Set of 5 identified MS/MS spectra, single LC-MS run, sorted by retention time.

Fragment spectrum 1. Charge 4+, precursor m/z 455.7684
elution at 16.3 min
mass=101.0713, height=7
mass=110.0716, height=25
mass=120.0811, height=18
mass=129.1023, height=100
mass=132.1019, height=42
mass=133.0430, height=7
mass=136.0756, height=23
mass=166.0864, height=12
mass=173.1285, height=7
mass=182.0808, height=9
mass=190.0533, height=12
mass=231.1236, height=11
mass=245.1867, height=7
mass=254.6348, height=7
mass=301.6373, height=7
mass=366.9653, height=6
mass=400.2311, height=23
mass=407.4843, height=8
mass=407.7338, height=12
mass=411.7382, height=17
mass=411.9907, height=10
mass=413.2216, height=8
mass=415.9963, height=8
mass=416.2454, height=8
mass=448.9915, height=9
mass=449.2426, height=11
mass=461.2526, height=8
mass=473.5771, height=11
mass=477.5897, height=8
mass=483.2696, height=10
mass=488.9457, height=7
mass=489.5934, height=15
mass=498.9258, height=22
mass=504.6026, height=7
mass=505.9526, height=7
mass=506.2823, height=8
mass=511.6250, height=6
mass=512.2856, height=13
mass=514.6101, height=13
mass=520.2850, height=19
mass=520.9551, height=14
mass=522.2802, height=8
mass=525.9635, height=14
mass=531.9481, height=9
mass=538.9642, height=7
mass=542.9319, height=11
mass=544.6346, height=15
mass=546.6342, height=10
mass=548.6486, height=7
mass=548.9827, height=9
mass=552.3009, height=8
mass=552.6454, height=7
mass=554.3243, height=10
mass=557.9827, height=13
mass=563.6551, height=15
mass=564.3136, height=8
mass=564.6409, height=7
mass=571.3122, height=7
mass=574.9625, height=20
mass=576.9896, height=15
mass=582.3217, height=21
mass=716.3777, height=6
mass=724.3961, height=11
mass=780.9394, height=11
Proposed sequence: KHNQQLEKKKNAQLL
ID confidence: 90%
Elemental formula: C79H138N26O23
Residues whose order the peaks leave open: K1-Q4, Q5-A12
Peak labels:
mass=101.0713, height=7 <imm(Q)>
mass=110.0716, height=25 <imm(H)>
mass=120.0811, height=18 <unassigned>
mass=129.1023, height=100 <unassigned>
mass=132.1019, height=42 <y1>
mass=133.0430, height=7 <unassigned>
mass=136.0756, height=23 <unassigned>
mass=166.0864, height=12 <unassigned>
mass=173.1285, height=7 <unassigned>
mass=182.0808, height=9 <unassigned>
mass=190.0533, height=12 <unassigned>
mass=231.1236, height=11 <unassigned>
mass=245.1867, height=7 <y2>
mass=254.6348, height=7 <b4++>
mass=301.6373, height=7 <unassigned>
mass=366.9653, height=6 <unassigned>
mass=400.2311, height=23 <unassigned>
mass=407.4843, height=8 <unassigned>
mass=407.7338, height=12 <unassigned>
mass=411.7382, height=17 <unassigned>
mass=411.9907, height=10 <unassigned>
mass=413.2216, height=8 <unassigned>
mass=415.9963, height=8 <unassigned>
mass=416.2454, height=8 <unassigned>
mass=448.9915, height=9 <unassigned>
mass=449.2426, height=11 <unassigned>
mass=461.2526, height=8 <unassigned>
mass=473.5771, height=11 <unassigned>
mass=477.5897, height=8 <unassigned>
mass=483.2696, height=10 <b12+++>
mass=488.9457, height=7 <unassigned>
mass=489.5934, height=15 <unassigned>
mass=498.9258, height=22 <unassigned>
mass=504.6026, height=7 <unassigned>
mass=505.9526, height=7 <unassigned>
mass=506.2823, height=8 <unassigned>
mass=511.6250, height=6 <unassigned>
mass=512.2856, height=13 <unassigned>
mass=514.6101, height=13 <unassigned>
mass=520.2850, height=19 <unassigned>
mass=520.9551, height=14 <unassigned>
mass=522.2802, height=8 <unassigned>
mass=525.9635, height=14 <b13+++>
mass=531.9481, height=9 <unassigned>
mass=538.9642, height=7 <unassigned>
mass=542.9319, height=11 <unassigned>
mass=544.6346, height=15 <unassigned>
mass=546.6342, height=10 <unassigned>
mass=548.6486, height=7 <unassigned>
mass=548.9827, height=9 <unassigned>
mass=552.3009, height=8 <unassigned>
mass=552.6454, height=7 <unassigned>
mass=554.3243, height=10 <unassigned>
mass=557.9827, height=13 <unassigned>
mass=563.6551, height=15 <b14+++>
mass=564.3136, height=8 <unassigned>
mass=564.6409, height=7 <unassigned>
mass=571.3122, height=7 <unassigned>
mass=574.9625, height=20 <unassigned>
mass=576.9896, height=15 <unassigned>
mass=582.3217, height=21 <unassigned>
mass=716.3777, height=6 <unassigned>
mass=724.3961, height=11 <b12++>
mass=780.9394, height=11 <unassigned>

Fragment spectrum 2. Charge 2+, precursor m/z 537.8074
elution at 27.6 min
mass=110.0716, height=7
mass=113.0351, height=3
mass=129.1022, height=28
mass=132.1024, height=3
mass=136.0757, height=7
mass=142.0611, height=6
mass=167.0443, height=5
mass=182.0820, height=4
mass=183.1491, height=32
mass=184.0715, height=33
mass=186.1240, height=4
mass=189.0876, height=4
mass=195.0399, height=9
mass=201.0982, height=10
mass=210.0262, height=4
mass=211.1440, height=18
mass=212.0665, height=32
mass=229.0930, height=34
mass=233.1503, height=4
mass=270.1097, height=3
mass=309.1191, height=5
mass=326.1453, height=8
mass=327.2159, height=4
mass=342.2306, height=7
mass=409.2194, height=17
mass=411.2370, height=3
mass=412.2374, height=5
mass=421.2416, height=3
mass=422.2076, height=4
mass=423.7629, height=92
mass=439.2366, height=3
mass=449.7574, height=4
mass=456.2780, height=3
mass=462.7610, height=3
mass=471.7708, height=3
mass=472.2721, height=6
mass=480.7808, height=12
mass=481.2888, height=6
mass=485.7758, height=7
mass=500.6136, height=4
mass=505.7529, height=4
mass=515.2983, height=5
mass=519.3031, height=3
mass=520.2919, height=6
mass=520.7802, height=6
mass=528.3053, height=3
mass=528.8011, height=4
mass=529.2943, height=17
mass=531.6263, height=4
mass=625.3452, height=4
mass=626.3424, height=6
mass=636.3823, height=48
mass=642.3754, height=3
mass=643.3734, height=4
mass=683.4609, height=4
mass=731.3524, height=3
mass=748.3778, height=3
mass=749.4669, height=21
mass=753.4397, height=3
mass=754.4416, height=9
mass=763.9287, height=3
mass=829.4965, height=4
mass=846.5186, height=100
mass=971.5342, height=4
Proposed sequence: NNPIVKARY
ID confidence: 99%
Elemental formula: C48H79N15O13
Residues whose order the peaks leave open: V5-K6, A7-R8
Peak labels:
mass=110.0716, height=7 <unassigned>
mass=113.0351, height=3 <unassigned>
mass=129.1022, height=28 <unassigned>
mass=132.1024, height=3 <unassigned>
mass=136.0757, height=7 <imm(Y)>
mass=142.0611, height=6 <unassigned>
mass=167.0443, height=5 <unassigned>
mass=182.0820, height=4 <y1>
mass=183.1491, height=32 <internal PI-CO>
mass=184.0715, height=33 <unassigned>
mass=186.1240, height=4 <unassigned>
mass=189.0876, height=4 <unassigned>
mass=195.0399, height=9 <unassigned>
mass=201.0982, height=10 <a2>
mass=210.0262, height=4 <unassigned>
mass=211.1440, height=18 <internal PI>
mass=212.0665, height=32 <b2-NH3>
mass=229.0930, height=34 <b2>
mass=233.1503, height=4 <unassigned>
mass=270.1097, height=3 <unassigned>
mass=309.1191, height=5 <b3-NH3>
mass=326.1453, height=8 <b3>
mass=327.2159, height=4 <unassigned>
mass=342.2306, height=7 <unassigned>
mass=409.2194, height=17 <y3>
mass=411.2370, height=3 <unassigned>
mass=412.2374, height=5 <unassigned>
mass=421.2416, height=3 <unassigned>
mass=422.2076, height=4 <b4-NH3>
mass=423.7629, height=92 <y7++>
mass=439.2366, height=3 <unassigned>
mass=449.7574, height=4 <unassigned>
mass=456.2780, height=3 <unassigned>
mass=462.7610, height=3 <unassigned>
mass=471.7708, height=3 <unassigned>
mass=472.2721, height=6 <y8-NH3++>
mass=480.7808, height=12 <y8++>
mass=481.2888, height=6 <unassigned>
mass=485.7758, height=7 <unassigned>
mass=500.6136, height=4 <unassigned>
mass=505.7529, height=4 <unassigned>
mass=515.2983, height=5 <unassigned>
mass=519.3031, height=3 <y4-H2O>
mass=520.2919, height=6 <b5-H2O>
mass=520.7802, height=6 <unassigned>
mass=528.3053, height=3 <unassigned>
mass=528.8011, height=4 <prec-H2O++>
mass=529.2943, height=17 <prec-NH3++>
mass=531.6263, height=4 <unassigned>
mass=625.3452, height=4 <unassigned>
mass=626.3424, height=6 <unassigned>
mass=636.3823, height=48 <y5>
mass=642.3754, height=3 <unassigned>
mass=643.3734, height=4 <unassigned>
mass=683.4609, height=4 <unassigned>
mass=731.3524, height=3 <unassigned>
mass=748.3778, height=3 <unassigned>
mass=749.4669, height=21 <y6>
mass=753.4397, height=3 <unassigned>
mass=754.4416, height=9 <unassigned>
mass=763.9287, height=3 <unassigned>
mass=829.4965, height=4 <y7-NH3>
mass=846.5186, height=100 <y7>
mass=971.5342, height=4 <unassigned>
Probably co-isolated: RGLPGSGKSTL [z=2] - y1 at 132.1024, y2 at 233.1503, b3 at 327.2159, b5 at 481.2888, b7 at 625.3452, b8 at 753.4397

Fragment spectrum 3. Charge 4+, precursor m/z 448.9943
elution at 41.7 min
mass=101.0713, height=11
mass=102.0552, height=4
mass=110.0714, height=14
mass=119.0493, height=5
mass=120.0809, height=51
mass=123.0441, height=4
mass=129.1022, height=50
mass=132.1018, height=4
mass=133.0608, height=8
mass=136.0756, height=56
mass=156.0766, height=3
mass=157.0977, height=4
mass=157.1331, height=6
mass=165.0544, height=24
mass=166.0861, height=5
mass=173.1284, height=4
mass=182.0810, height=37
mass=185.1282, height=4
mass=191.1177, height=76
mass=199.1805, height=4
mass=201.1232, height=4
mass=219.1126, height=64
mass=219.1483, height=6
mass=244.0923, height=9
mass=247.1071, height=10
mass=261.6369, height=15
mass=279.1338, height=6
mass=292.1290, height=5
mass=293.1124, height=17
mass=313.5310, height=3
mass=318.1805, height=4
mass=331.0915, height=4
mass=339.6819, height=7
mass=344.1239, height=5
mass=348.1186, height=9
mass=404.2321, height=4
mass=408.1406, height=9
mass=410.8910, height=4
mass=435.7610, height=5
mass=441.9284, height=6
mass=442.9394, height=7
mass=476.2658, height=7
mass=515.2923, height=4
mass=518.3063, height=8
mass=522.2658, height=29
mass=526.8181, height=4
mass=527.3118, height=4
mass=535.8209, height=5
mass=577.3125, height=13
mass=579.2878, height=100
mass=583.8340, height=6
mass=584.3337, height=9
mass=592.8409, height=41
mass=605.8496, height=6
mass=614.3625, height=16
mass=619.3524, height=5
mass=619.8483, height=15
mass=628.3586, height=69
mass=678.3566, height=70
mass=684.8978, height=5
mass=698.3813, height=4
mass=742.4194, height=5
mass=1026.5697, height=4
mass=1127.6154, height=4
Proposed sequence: KTGVKRAEISNAIDQY
ID confidence: 90%
Elemental formula: C77H129N23O26
Residues whose order the peaks leave open: K1-E8, I9-S10
Peak labels:
mass=101.0713, height=11 <imm(Q)>
mass=102.0552, height=4 <imm(E)>
mass=110.0714, height=14 <unassigned>
mass=119.0493, height=5 <unassigned>
mass=120.0809, height=51 <unassigned>
mass=123.0441, height=4 <unassigned>
mass=129.1022, height=50 <unassigned>
mass=132.1018, height=4 <unassigned>
mass=133.0608, height=8 <unassigned>
mass=136.0756, height=56 <imm(Y)>
mass=156.0766, height=3 <unassigned>
mass=157.0977, height=4 <unassigned>
mass=157.1331, height=6 <unassigned>
mass=165.0544, height=24 <unassigned>
mass=166.0861, height=5 <unassigned>
mass=173.1284, height=4 <unassigned>
mass=182.0810, height=37 <y1>
mass=185.1282, height=4 <unassigned>
mass=191.1177, height=76 <unassigned>
mass=199.1805, height=4 <unassigned>
mass=201.1232, height=4 <unassigned>
mass=219.1126, height=64 <unassigned>
mass=219.1483, height=6 <unassigned>
mass=244.0923, height=9 <unassigned>
mass=247.1071, height=10 <unassigned>
mass=261.6369, height=15 <unassigned>
mass=279.1338, height=6 <unassigned>
mass=292.1290, height=5 <y2-H2O>
mass=293.1124, height=17 <y2-NH3>
mass=313.5310, height=3 <unassigned>
mass=318.1805, height=4 <unassigned>
mass=331.0915, height=4 <unassigned>
mass=339.6819, height=7 <unassigned>
mass=344.1239, height=5 <unassigned>
mass=348.1186, height=9 <unassigned>
mass=404.2321, height=4 <unassigned>
mass=408.1406, height=9 <y3-NH3>
mass=410.8910, height=4 <unassigned>
mass=435.7610, height=5 <b8++>
mass=441.9284, height=6 <unassigned>
mass=442.9394, height=7 <unassigned>
mass=476.2658, height=7 <unassigned>
mass=515.2923, height=4 <unassigned>
mass=518.3063, height=8 <unassigned>
mass=522.2658, height=29 <unassigned>
mass=526.8181, height=4 <b10-H2O++>
mass=527.3118, height=4 <unassigned>
mass=535.8209, height=5 <b10++>
mass=577.3125, height=13 <unassigned>
mass=579.2878, height=100 <unassigned>
mass=583.8340, height=6 <b11-H2O++>
mass=584.3337, height=9 <b11-H2O++ M+1>
mass=592.8409, height=41 <b11++>
mass=605.8496, height=6 <unassigned>
mass=614.3625, height=16 <unassigned>
mass=619.3524, height=5 <b12-H2O++>
mass=619.8483, height=15 <b12-NH3++>
mass=628.3586, height=69 <b12++>
mass=678.3566, height=70 <unassigned>
mass=684.8978, height=5 <b13++>
mass=698.3813, height=4 <unassigned>
mass=742.4194, height=5 <b14++>
mass=1026.5697, height=4 <unassigned>
mass=1127.6154, height=4 <unassigned>
Probably co-isolated: AFVGPSRY [z=2] - b2 at 219.1126, b3 at 318.1805, y4 at 522.2658, y5 at 579.2878, y6 at 678.3566

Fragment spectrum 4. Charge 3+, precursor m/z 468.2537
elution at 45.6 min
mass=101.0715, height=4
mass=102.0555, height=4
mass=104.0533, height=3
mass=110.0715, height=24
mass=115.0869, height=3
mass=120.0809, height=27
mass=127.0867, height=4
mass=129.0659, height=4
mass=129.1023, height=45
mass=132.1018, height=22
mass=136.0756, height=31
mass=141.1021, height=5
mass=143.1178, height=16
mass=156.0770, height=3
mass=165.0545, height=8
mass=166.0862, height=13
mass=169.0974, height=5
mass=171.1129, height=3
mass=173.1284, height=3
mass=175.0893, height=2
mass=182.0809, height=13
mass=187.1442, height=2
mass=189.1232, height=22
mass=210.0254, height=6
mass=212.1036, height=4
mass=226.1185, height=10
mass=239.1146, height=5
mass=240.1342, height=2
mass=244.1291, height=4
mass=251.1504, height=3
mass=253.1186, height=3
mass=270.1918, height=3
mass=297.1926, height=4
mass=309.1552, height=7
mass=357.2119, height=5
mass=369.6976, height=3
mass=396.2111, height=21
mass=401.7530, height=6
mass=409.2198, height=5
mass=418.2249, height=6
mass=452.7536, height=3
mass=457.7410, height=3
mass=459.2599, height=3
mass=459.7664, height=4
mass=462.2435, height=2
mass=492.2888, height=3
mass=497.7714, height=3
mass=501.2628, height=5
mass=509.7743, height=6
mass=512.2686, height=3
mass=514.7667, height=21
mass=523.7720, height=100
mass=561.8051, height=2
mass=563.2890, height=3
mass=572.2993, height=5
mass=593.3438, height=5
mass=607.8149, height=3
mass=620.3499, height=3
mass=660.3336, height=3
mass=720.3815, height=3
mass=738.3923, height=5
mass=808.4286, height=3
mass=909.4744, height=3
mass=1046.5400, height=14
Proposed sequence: HTIRETPPNPAGL
ID confidence: 99%
Elemental formula: C61H99N19O19
Residues whose order the peaks leave open: H1-T2, I3-T6, P8-N9
Peak labels:
mass=101.0715, height=4 <internal AG-CO>
mass=102.0555, height=4 <imm(E)>
mass=104.0533, height=3 <unassigned>
mass=110.0715, height=24 <imm(H)>
mass=115.0869, height=3 <unassigned>
mass=120.0809, height=27 <unassigned>
mass=127.0867, height=4 <unassigned>
mass=129.0659, height=4 <internal AG>
mass=129.1023, height=45 <unassigned>
mass=132.1018, height=22 <y1>
mass=136.0756, height=31 <unassigned>
mass=141.1021, height=5 <internal PA-CO>
mass=143.1178, height=16 <unassigned>
mass=156.0770, height=3 <unassigned>
mass=165.0545, height=8 <unassigned>
mass=166.0862, height=13 <unassigned>
mass=169.0974, height=5 <internal PA>
mass=171.1129, height=3 <y2-H2O>
mass=173.1284, height=3 <unassigned>
mass=175.0893, height=2 <unassigned>
mass=182.0809, height=13 <unassigned>
mass=187.1442, height=2 <unassigned>
mass=189.1232, height=22 <y2>
mass=210.0254, height=6 <unassigned>
mass=212.1036, height=4 <internal PN>
mass=226.1185, height=10 <internal PAG>
mass=239.1146, height=5 <b2>
mass=240.1342, height=2 <unassigned>
mass=244.1291, height=4 <unassigned>
mass=251.1504, height=3 <unassigned>
mass=253.1186, height=3 <unassigned>
mass=270.1918, height=3 <internal IR>
mass=297.1926, height=4 <unassigned>
mass=309.1552, height=7 <internal PPN>
mass=357.2119, height=5 <y4>
mass=369.6976, height=3 <b6++>
mass=396.2111, height=21 <unassigned>
mass=401.7530, height=6 <unassigned>
mass=409.2198, height=5 <b7-H2O++>
mass=418.2249, height=6 <b7++>
mass=452.7536, height=3 <unassigned>
mass=457.7410, height=3 <b8-H2O++>
mass=459.2599, height=3 <unassigned>
mass=459.7664, height=4 <unassigned>
mass=462.2435, height=2 <unassigned>
mass=492.2888, height=3 <unassigned>
mass=497.7714, height=3 <unassigned>
mass=501.2628, height=5 <unassigned>
mass=509.7743, height=6 <unassigned>
mass=512.2686, height=3 <unassigned>
mass=514.7667, height=21 <b9-H2O++>
mass=523.7720, height=100 <b9++>
mass=561.8051, height=2 <unassigned>
mass=563.2890, height=3 <b10-H2O++>
mass=572.2993, height=5 <b10++>
mass=593.3438, height=5 <unassigned>
mass=607.8149, height=3 <b11++>
mass=620.3499, height=3 <unassigned>
mass=660.3336, height=3 <unassigned>
mass=720.3815, height=3 <b6-H2O>
mass=738.3923, height=5 <b6>
mass=808.4286, height=3 <unassigned>
mass=909.4744, height=3 <unassigned>
mass=1046.5400, height=14 <b9>

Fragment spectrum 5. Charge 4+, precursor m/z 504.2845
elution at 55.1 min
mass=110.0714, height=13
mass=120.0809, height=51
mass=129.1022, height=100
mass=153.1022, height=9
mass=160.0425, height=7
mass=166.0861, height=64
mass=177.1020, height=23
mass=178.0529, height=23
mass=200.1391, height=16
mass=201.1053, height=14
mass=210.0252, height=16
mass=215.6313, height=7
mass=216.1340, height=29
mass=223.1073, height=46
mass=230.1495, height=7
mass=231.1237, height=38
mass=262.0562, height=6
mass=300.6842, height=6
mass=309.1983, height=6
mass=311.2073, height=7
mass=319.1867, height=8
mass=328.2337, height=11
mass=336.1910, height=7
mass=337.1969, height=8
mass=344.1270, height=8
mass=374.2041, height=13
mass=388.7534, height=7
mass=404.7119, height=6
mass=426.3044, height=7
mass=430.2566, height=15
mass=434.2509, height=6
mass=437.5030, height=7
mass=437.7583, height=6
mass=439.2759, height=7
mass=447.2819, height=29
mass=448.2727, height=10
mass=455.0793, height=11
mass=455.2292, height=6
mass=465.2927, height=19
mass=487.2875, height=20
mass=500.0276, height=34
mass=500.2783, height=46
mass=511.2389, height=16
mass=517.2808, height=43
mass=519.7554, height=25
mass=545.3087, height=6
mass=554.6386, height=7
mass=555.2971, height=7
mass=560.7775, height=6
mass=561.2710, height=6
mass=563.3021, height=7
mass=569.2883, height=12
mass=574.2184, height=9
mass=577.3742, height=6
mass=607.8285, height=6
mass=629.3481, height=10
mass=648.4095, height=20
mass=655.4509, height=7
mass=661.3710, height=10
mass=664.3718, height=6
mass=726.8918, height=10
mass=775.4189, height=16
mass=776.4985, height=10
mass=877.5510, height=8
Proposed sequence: KAKHPMDTEVTKAKIIGF
ID confidence: 99%
Elemental formula: C91H152N24O25S
Residues whose order the peaks leave open: K14-I15
Peak labels:
mass=110.0714, height=13 <imm(H)>
mass=120.0809, height=51 <imm(F)>
mass=129.1022, height=100 <unassigned>
mass=153.1022, height=9 <unassigned>
mass=160.0425, height=7 <unassigned>
mass=166.0861, height=64 <y1>
mass=177.1020, height=23 <unassigned>
mass=178.0529, height=23 <unassigned>
mass=200.1391, height=16 <b2>
mass=201.1053, height=14 <unassigned>
mass=210.0252, height=16 <unassigned>
mass=215.6313, height=7 <unassigned>
mass=216.1340, height=29 <unassigned>
mass=223.1073, height=46 <y2>
mass=230.1495, height=7 <internal TK>
mass=231.1237, height=38 <unassigned>
mass=262.0562, height=6 <unassigned>
mass=300.6842, height=6 <unassigned>
mass=309.1983, height=6 <unassigned>
mass=311.2073, height=7 <b3-NH3>
mass=319.1867, height=8 <unassigned>
mass=328.2337, height=11 <b3>
mass=336.1910, height=7 <y3>
mass=337.1969, height=8 <internal AKH>
mass=344.1270, height=8 <internal PMD>
mass=374.2041, height=13 <unassigned>
mass=388.7534, height=7 <y7++>
mass=404.7119, height=6 <b7++>
mass=426.3044, height=7 <internal AKII>
mass=430.2566, height=15 <unassigned>
mass=434.2509, height=6 <internal AKHP>
mass=437.5030, height=7 <unassigned>
mass=437.7583, height=6 <unassigned>
mass=439.2759, height=7 <y8++>
mass=447.2819, height=29 <b4-H2O>
mass=448.2727, height=10 <unassigned>
mass=455.0793, height=11 <unassigned>
mass=455.2292, height=6 <b8++>
mass=465.2927, height=19 <b4>
mass=487.2875, height=20 <unassigned>
mass=500.0276, height=34 <prec-NH3++++>
mass=500.2783, height=46 <prec-NH3++++ M+1>
mass=511.2389, height=16 <b9-NH3++>
mass=517.2808, height=43 <y14+++>
mass=519.7554, height=25 <b9++>
mass=545.3087, height=6 <unassigned>
mass=554.6386, height=7 <unassigned>
mass=555.2971, height=7 <unassigned>
mass=560.7775, height=6 <b10-NH3++>
mass=561.2710, height=6 <unassigned>
mass=563.3021, height=7 <unassigned>
mass=569.2883, height=12 <b10++>
mass=574.2184, height=9 <internal PMDTE>
mass=577.3742, height=6 <y5>
mass=607.8285, height=6 <unassigned>
mass=629.3481, height=10 <y17+++>
mass=648.4095, height=20 <y6>
mass=655.4509, height=7 <unassigned>
mass=661.3710, height=10 <y12++>
mass=664.3718, height=6 <unassigned>
mass=726.8918, height=10 <y13++>
mass=775.4189, height=16 <y14++>
mass=776.4985, height=10 <y7>
mass=877.5510, height=8 <y8>

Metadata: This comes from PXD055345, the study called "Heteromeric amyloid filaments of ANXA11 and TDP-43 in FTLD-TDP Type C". The origin of the sample is Homo sapiens. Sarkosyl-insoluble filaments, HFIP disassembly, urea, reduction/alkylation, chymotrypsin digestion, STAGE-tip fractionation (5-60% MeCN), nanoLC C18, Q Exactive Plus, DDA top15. Conditions of this sample: material: prefrontal cortex, sarkosyl-insoluble filament extract; clinical group: FTLD-TDP type C; extract: sarkosyl-insoluble, chymotrypsin digest; fraction: 3. The peptides result from digestion with chymotrypsin. Spectra were recorded on Q Exactive Plus using HCD fragmentation.